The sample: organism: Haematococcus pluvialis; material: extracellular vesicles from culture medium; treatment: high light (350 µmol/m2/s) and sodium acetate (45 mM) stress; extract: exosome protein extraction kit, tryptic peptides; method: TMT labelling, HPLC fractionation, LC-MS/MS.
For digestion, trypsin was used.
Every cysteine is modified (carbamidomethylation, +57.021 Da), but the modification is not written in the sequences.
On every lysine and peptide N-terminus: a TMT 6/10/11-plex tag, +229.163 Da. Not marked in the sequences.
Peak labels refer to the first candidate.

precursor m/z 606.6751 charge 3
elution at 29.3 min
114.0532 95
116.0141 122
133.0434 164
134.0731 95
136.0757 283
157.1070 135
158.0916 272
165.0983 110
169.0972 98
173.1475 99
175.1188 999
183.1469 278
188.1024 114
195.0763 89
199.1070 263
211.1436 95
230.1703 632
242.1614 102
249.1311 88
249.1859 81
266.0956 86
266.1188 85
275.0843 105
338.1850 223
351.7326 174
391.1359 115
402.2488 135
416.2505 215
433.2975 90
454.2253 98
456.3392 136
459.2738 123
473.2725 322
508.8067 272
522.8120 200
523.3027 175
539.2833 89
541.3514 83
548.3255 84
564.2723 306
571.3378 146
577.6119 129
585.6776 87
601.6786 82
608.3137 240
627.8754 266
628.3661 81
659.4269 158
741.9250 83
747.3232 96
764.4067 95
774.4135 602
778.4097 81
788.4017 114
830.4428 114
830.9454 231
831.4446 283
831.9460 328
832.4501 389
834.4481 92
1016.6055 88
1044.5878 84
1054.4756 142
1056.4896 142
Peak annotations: [(175.1188, "y1"), (338.1850, "y2"), (564.2723, "y4"), (774.4135, "y6"), (351.7326, "b2++"), (416.2505, "b3++"), (473.2725, "b4++"), (522.8120, "b5++"), (571.3378, "b6++"), (627.8754, "b7++"), (157.1070, "y1-H2O"), (158.0916, "y1-NH3"), (136.0757, "Y immonium"), (230.1703, "intact tag")]
Candidates, best first: {"KDENVPLPEYR": "99%"}
Modified residues: only the fixed ones
Chemical formula: C76[13C]8H134N18[15N]2O24
Precursor mass error: -3.0 ppm
Matched intensity: 42%
Cleavages seen: 8 of 10
Observed mass: 1817.003 Da
Stretches of unproven order: K1-D2, P8-E9